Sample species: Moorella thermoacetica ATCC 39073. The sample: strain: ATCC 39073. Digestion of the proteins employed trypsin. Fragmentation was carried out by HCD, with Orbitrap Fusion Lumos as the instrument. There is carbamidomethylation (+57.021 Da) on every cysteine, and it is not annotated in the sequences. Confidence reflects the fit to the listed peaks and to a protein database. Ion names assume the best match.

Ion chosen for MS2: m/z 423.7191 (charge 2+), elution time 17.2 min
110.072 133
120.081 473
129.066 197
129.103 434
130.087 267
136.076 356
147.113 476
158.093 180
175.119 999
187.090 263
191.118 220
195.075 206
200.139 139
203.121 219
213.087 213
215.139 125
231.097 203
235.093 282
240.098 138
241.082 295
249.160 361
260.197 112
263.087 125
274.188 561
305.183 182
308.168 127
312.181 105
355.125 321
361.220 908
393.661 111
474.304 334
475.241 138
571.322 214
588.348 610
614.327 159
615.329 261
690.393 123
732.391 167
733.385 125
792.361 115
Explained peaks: y1+ +R = 175.119, y2+ +V = 274.188, y3+ +S = 361.220, y4+ +L = 474.304, y5+ +N = 588.348, y1-NH3+ = 158.093, y5-NH3+ = 571.322, b2-H2O+ = 241.082, b3-H2O+ = 355.125, a2+ = 231.097
Shortlist:
  EENLSVR, 99%
Modifications: none; Chemical formula: C34H59N11O14; Error: -0.8 ppm; Matched intensity: 42%; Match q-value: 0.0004; Taxon: Moorella thermoacetica